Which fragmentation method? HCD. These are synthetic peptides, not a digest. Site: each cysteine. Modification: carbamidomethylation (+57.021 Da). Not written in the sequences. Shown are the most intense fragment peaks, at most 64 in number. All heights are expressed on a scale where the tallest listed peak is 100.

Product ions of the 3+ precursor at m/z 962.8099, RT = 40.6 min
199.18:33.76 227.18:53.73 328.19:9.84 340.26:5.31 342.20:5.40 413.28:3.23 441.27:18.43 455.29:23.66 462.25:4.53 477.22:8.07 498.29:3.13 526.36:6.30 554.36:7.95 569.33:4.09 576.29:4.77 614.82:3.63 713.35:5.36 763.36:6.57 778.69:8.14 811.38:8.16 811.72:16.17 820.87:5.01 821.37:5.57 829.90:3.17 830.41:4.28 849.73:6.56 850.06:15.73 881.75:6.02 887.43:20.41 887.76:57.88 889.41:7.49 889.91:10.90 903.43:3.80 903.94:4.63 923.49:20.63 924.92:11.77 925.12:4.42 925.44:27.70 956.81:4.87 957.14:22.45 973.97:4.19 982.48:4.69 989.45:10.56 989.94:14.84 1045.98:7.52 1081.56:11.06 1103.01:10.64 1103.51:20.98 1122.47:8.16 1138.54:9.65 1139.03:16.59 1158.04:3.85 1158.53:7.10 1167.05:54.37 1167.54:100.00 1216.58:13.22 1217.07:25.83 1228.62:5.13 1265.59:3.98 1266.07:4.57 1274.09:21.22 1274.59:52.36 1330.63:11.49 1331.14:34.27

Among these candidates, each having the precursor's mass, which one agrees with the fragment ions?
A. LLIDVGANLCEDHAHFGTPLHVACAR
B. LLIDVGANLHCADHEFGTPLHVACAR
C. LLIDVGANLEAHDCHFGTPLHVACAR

Final answer: C, LLIDVGANLEAHDCHFGTPLHVACAR.

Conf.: almost certain, 99%
Peak labels:
- y21(2+), 1167.05
- b2, 227.18
- y23(2+) isotope, 1274.59
- y24(2+) isotope, 1331.14
- a2, 199.18
- y22(2+) isotope, 1217.07
- b4, 455.29
- precursor-NH3(3+), 957.14
- y23(2+), 1274.09
- y19(2+) isotope, 1103.51
- y8, 923.49
- int LIDV, 441.27
- y23(3+) isotope, 850.06
- y17(2+) isotope, 989.94
- y22(2+), 1216.58
- y16(2+), 924.92
- y24(2+), 1330.63
- y10, 1081.56
- y15(2+) isotope, 889.91
- y19(2+), 1103.01
- y17(2+), 989.45
- int IDV, 328.19
- y20(2+), 1138.54
- y4, 477.22
- b5, 554.36
- y18(2+), 1045.98
- y15(2+), 889.41
- y21-NH3(2+), 1158.53
- y13(2+), 763.36
- y23(3+), 849.73
- a5, 526.36
- y14(2+) isotope, 821.37
- int LID, 342.20
- y6, 713.35
- b3, 340.26
- y11, 1228.62
- y14(2+), 820.87
- precursor-H2O(3+), 956.81
- y5, 576.29
- b18(2+), 982.48
- b16(2+) isotope, 903.94
- y8(2+), 462.25
- y25(3+), 925.12
- b15(2+) isotope, 830.41
- b18-NH3(2+), 973.97
- y23-NH3(2+), 1265.59
- y21-H2O(2+), 1158.04
- b16(2+), 903.43
- y11(2+), 614.82
- b15(2+), 829.90